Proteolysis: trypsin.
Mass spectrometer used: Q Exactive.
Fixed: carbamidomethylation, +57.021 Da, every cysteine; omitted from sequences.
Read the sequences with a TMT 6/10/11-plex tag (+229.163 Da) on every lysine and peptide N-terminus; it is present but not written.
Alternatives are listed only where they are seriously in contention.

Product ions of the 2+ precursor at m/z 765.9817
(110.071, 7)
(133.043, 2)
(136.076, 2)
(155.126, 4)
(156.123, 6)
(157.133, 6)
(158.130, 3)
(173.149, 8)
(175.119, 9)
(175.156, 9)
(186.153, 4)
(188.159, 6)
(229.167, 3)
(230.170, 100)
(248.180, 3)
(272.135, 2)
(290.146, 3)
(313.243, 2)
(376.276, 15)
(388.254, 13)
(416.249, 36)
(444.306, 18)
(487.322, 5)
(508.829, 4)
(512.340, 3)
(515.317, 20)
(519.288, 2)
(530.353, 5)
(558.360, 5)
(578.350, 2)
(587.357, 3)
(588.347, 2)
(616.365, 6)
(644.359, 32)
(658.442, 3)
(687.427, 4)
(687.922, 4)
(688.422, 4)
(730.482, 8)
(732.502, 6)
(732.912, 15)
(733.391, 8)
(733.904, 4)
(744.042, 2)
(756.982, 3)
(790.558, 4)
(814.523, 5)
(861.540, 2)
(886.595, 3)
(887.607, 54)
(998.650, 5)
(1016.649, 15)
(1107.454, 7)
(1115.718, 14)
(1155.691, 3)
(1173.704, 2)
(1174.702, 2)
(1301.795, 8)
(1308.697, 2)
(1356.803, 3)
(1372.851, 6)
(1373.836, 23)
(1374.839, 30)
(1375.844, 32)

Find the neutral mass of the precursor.
1529.949 Da = 2 × (m/z − 1.00728).

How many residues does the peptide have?
It has 7 residues.

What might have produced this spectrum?
WVEPGKK
Conf.: 0.98

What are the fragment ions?
230.17 whole tag, 376.28 y1, 388.25 a1, 416.25 b1, 444.31 y4^2+, 487.32 a2, 508.83 y5^2+, 512.34 PGK internal, 515.32 b2, 558.36 y6^2+, 578.35 b6^2+, 616.37 a3, 644.36 b3, 756.98 parent-18^2+, 790.56 y3, 887.61 y4, 1016.65 y5, 1115.72 y6, 1155.69 b6

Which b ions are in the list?
b1, b2, b3 and b6.

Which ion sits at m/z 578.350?
m/z 578.350 is assigned as b6^2+, that is, the first 6 residues (WVEPGK), charge 2+.

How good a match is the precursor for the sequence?
Since the calculated m/z is 765.9842, the error works out to -3.3 ppm.

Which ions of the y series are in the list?
y1, y3, y4, y5 and y6.